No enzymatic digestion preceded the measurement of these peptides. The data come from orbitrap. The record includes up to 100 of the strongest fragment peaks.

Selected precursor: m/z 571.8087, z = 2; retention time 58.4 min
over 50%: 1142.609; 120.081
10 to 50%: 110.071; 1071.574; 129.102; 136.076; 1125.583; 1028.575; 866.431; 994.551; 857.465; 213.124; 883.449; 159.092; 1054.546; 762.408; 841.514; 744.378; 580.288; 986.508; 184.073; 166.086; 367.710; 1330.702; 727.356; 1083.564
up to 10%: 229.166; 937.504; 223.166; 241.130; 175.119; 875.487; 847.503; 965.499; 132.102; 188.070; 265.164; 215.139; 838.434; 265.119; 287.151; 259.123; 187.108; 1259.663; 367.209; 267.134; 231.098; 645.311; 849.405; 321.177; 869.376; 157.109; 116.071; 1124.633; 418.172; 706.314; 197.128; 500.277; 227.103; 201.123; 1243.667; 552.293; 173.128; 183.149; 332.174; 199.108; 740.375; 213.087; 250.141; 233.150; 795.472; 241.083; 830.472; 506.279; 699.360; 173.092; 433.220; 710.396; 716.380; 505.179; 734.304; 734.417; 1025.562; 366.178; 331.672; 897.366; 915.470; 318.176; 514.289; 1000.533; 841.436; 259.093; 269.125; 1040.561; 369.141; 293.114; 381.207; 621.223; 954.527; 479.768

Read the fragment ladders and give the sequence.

Precursor at m/z 571.8087 and 2+, hence neutral mass 1141.603 Da.

From the C-terminus, the y series, with water plus one proton (19.018) as its origin:
y(n) 710.396: +691.378 = a stretch that the mass alone does not identify
y(n) 857.465: +147.069 = F
y(n) 986.508: +129.043 = E
The whole peptide (MH+) lies 156.10 above the last y ion, matching R

From a start of one proton (1.007), the b ions read from the N-terminal end:
b(n) 433.220: +432.213 = a stretch that the mass alone does not identify
b(n) 580.288: +147.068 = F
b(n) 727.356: +147.068 = F
b(n) 883.449: +156.093 = R
Gap from the last b ion to MH+ - H2O: 241.15 = a gap that could be L/I + Q

The steps fix REFFFR<gap 241.15>, where a mass stands for residues that they leave open.

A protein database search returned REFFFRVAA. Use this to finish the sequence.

The gap of 241.15 is VAA, calculated 241.143.
Whole peptide: calculated 1141.603 Da, measured 1141.603.

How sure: 0.99
What each peak is: precursor 1142.61, Imm-F 120.08, b6-NH3 866.43, y7 857.47, b6 883.45, b4 580.29, y8 986.51, b5 727.36, b7-NH3 965.50, a4 552.29, a5 699.36, b3 433.22, y6 710.40, b2-NH3 269.13